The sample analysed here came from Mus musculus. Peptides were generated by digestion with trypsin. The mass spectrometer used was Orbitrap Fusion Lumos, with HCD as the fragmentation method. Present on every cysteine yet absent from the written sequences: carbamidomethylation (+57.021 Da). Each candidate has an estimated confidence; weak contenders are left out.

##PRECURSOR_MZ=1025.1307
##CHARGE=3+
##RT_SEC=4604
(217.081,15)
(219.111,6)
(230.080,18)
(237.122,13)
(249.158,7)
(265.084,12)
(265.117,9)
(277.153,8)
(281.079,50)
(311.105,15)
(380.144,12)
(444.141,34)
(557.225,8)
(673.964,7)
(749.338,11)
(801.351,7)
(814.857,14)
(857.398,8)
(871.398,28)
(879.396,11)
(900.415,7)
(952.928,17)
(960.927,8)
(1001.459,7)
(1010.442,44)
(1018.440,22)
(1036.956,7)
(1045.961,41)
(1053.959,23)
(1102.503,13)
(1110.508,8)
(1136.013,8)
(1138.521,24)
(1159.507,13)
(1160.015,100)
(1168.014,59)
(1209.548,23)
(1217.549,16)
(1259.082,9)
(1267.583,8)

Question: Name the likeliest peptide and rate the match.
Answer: TYLNGDHVTHPDFMLYDALDVVLYM[Oxidation]D (very high)

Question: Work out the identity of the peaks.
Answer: y2-CH4SO (217.08), a2 (237.12), int. YL-CO (249.16), b2 (265.12), int. YL (277.15), y2 (281.08), int. YM[Oxidation] (311.11), y3-CH4SO (380.14), y3 (444.14), y4 (557.23), b13^2 (749.34), b7 (801.35), b14^2 (814.86), b15^2 (871.40), b8 (900.42), b16^2 (952.93), b9 (1001.46), b17^2 (1010.44), y17^2 (1036.96), b18^2 (1045.96), b19^2 (1102.50), b10 (1138.52), b20^2 (1160.02), b21^2 (1209.55), b22^2 (1259.08)